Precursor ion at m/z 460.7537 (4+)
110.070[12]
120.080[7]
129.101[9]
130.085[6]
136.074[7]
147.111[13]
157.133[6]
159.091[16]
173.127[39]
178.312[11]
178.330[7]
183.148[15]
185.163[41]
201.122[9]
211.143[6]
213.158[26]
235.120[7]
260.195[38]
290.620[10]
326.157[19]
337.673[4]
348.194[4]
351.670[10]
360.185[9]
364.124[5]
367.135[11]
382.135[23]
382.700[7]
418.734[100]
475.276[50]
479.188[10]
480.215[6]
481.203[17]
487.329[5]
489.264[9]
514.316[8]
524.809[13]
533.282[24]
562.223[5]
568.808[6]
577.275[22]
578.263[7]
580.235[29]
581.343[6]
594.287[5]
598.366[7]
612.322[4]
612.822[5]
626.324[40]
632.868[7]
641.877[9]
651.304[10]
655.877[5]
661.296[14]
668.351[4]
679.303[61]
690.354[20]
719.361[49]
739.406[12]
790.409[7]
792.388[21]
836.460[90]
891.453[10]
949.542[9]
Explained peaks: y(1) +K 147.111, y(2) +L 260.195, y(4) +ND 489.264, y(5) +H 626.324, y(6) +I 739.406, y(7) +P 836.460, y(7)^2 418.734, y(8) +L 949.542, y(8)^2 475.276, y(9)^2 +V 524.809, b(5) 580.235, b(5)^2 290.620, b(6) +V 679.303, b(7) +L 792.388, b(8) +V 891.453, y(1)-H2O 129.101, y(1)-NH3 130.085, b(5)-H2O 562.223, b(6)-H2O 661.296, a(6) 651.304, int(LP-CO) 183.148, int(VL-CO) 185.163, int(LP) 211.143, int(VL) 213.158, int(PH) 235.120, int(HED-H2O) 364.124, int(HND) 367.135, int(HED) 382.135, int(PHED) 479.188, int(IHND) 480.215, int(HEDV) 481.203, int(PIHND) 577.275, int(PIHNDL) 690.354, immonium H 110.070
Proposed sequence: TPHEDVLVLPIHNDLK (secure)
PTMs: none; Chemical formula: C83H134N22O25; Monoisotopic mass: 1838.9890 Da; Precursor error: -1.8 ppm; Share of listed intensity explained: 71%; Backbone bonds with an ion: 10 of 15; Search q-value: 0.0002; Stretches of unproven order: T1-D5, N13-D14

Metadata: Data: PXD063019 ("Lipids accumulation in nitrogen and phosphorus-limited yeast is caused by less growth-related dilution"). Organisms in this study: Yarrowia lipolytica and Rhodotorula toruloides. Experimental condition: strain: IFO0880; material: cells; method: label-free data-dependent acquisition, Orbitrap Fusion Lumos. The protein sample was treated with trypsin for digestion. Ions fragmented via HCD.